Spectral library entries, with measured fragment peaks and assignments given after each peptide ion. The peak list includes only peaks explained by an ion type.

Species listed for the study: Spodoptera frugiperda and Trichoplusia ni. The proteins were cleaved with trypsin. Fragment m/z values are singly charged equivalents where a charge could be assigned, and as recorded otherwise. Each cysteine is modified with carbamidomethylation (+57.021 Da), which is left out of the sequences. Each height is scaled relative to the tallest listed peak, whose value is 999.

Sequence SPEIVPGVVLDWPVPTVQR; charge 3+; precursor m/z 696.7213
155.082;12 [internal PG]
159.092;336 [immonium W]
169.134;73 [internal VP-CO]
175.119;22 [y1]
185.093;14 [b2]
197.129;44 [internal VP]
227.103;17 [internal PE]
229.119;15 [internal LD]
254.150;40 [internal VPG]
274.119;22 [internal DW-CO]
286.152;11 [y2-NH3]
302.114;14 [internal DW]
303.178;13 [y2]
314.135;82 [b3]
328.188;27 [internal VLD]
340.186;37 [internal PEI]
353.219;52 [internal VPGV]
383.206;11 [internal WPV]
398.739;16 [y7²⁺]
399.224;33 [a4]
402.246;15 [y3]
409.207;12 [b4-H2O]
427.219;130 [b4]
466.306;31 [internal PGVVL]
498.293;46 [a5]
503.294;32 [y4]
508.279;26 [b5-H2O]
526.288;179 [b5]
581.331;238 [internal PGVVLD]
583.323;64 [y5-NH3]
600.347;666 [y5]
699.417;101 [y6]
751.440;26 [a8]
761.423;11 [b8-H2O]
779.432;232 [b8]
796.469;999 [y7]
878.500;129 [b9]
982.549;189 [y8]
991.577;18 [b10]
1097.575;132 [y9]
1106.613;106 [b11]
1210.660;38 [y10]
1292.687;20 [b12]
P(correct): 0.99

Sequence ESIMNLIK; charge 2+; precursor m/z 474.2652
129.102;127 [y1-H2O]
130.086;136 [y1-NH3]
147.113;267 [y1]
173.129;462 [internal SI-CO]
189.087;112 [a2]
199.072;120 [b2-H2O]
200.139;33 [internal NL-CO]
201.124;152 [internal SI]
217.082;43 [b2]
228.134;98 [internal NL]
246.091;201 [internal MN]
260.198;194 [y2]
312.155;157 [b3-H2O]
341.218;49 [internal NLI]
359.175;399 [internal IMN]
366.227;30 [y6²⁺]
373.281;88 [y3]
470.299;84 [y4-NH3]
472.259;118 [internal IMNL]
487.326;443 [y4]
557.243;40 [b5-H2O]
618.364;999 [y5]
670.320;104 [b6-H2O]
731.448;235 [y6]
818.479;80 [y7]
P(correct): 0.99

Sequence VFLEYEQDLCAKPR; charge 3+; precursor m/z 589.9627
120.081;396 [immonium F]
136.076;105 [immonium Y]
175.119;42 [y1]
215.139;128 [internal LE-CO]
219.149;595 [a2]
233.164;131 [internal FL-CO]
243.134;196 [internal LE]
244.092;22 [internal QD]
247.144;411 [b2]
261.161;77 [internal FL]
265.119;123 [internal EY-CO]
272.172;300 [y2]
275.103;41 [internal EY-H2O]
293.112;79 [internal EY]
360.230;19 [b3]
372.714;18 [y6²⁺]
390.204;44 [internal FLE]
400.266;89 [y3]
406.198;23 [internal LEY]
421.175;40 [internal YEQ]
471.305;141 [y4]
485.253;43 [y8-H2O²⁺]
535.242;16 [internal LEYE]
631.335;300 [y5]
631.795;38 [y10-NH3²⁺]
744.422;278 [y6]
859.446;397 [y7]
970.483;177 [y8-NH3]
987.505;567 [y8]
1098.540;156 [y9-H2O]
1116.548;553 [y9]
1279.609;999 [y10]
1390.642;303 [y11-H2O]
1408.652;550 [y11]
1504.724;34 [y12-NH3]
1521.742;797 [y12]
1668.811;311 [y13]
P(correct): 0.99